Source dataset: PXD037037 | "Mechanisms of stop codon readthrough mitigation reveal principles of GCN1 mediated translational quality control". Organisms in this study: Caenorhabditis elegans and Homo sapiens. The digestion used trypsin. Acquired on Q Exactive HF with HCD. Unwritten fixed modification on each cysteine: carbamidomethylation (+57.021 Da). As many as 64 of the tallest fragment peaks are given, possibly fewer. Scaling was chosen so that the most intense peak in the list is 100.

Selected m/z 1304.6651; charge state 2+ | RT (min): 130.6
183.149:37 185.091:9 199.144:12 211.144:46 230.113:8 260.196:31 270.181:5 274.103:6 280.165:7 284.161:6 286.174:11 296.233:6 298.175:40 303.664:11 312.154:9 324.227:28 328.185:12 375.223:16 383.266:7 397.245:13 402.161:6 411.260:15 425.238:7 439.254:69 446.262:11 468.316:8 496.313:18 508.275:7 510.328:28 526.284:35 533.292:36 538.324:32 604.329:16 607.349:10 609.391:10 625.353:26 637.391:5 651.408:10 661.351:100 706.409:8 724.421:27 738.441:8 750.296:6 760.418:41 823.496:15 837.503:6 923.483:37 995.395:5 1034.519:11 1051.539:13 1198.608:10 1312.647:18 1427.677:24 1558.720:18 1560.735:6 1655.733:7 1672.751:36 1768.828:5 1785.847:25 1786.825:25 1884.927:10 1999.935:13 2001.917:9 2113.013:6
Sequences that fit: {"VVSPIIDVINMDNFQYVGASADLK": "99%"}
Mods: none | Elemental formula: C117H186N28O37S | Theoretical neutral mass: 2607.3254 Da | Explained intensity: 80% | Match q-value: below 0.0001 | Species: Homo sapiens | Precursor neutral mass: 2607.316 Da
Annotation: 183.149 = PI-CO internal | 185.091 = SP internal | 199.144 = b2 | 211.144 = PI internal | 230.113 = ASA internal | 260.196 = y2 | 274.103 = SAD internal | 280.165 = SPI-H2O internal | 284.161 = VSP internal | 286.174 = b3 | 298.175 = SPI internal | 324.227 = PII internal | 328.185 = IDV internal | 375.223 = y3 | 397.245 = VSPI internal | 411.260 = SPII internal | 439.254 = PIID internal | 446.262 = y4 | 468.316 = a5 | 496.313 = b5 | 533.292 = y5 | 538.324 = PIIDV internal | 604.329 = y6 | 609.391 = b6 | 651.408 = PIIDVI internal | 661.351 = y7 | 706.409 = b7-H2O | 724.421 = b7 | 760.418 = y8 | 823.496 = b8 | 923.483 = y9 | 1034.519 = y10-NH3 | 1051.539 = y10 | 1198.608 = y11 | 1312.647 = y12 | 1427.677 = y13 | 1558.720 = y14 | 1655.733 = y15-NH3 | 1672.751 = y15 | 1768.828 = y16-NH3 | 1785.847 = y16 | 1884.927 = y17 | 1999.935 = y18 | 2113.013 = y19